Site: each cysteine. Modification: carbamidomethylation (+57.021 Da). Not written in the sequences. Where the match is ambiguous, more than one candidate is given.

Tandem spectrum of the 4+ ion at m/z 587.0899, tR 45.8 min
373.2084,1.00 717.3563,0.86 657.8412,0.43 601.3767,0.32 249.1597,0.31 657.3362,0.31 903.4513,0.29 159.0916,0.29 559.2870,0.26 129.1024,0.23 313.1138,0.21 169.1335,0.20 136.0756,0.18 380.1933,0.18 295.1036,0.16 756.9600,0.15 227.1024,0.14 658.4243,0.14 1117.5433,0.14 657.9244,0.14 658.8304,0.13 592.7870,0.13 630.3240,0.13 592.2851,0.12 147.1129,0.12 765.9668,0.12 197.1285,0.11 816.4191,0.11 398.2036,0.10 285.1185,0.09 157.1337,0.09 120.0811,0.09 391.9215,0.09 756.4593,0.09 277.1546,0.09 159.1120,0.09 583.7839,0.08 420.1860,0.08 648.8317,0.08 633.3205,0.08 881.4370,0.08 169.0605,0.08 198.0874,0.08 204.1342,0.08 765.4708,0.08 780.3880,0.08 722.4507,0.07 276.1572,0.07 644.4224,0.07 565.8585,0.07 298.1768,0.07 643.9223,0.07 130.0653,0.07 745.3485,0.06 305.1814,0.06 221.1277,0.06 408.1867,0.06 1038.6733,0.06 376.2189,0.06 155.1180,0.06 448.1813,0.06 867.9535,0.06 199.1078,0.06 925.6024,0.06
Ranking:
#1 YIKKLAKWVAIQSVSAWPEK (very high, 99%)
Modifications: none
Theoretical neutral mass: 2344.3307 Da
Error: -0.1 ppm
Species: Homo sapiens
Observed mass: 2344.330 Da
Assignments:
373.2084  y3+
717.3563  y6+
601.3767  b10++
249.1597  a2+
903.4513  y8+
159.0916  Imm-W
559.2870  y4+
129.1024  y1-H2O+
136.0756  Imm-Y
756.9600  b13-H2O++ 13C
227.1024  internal-PE
658.4243  b11++ 13C
657.9244  b11++
630.3240  y5+
147.1129  y1+
765.9668  b13++ 13C
816.4191  y7+
756.4593  b13-H2O++
277.1546  b2+
765.4708  b13++
276.1572  y2+
565.8585  b9++
199.1078  internal-PE-CO

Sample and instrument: The sample derives from Homo sapiens. Proteolytic enzyme: trypsin. Fragmentation | HCD.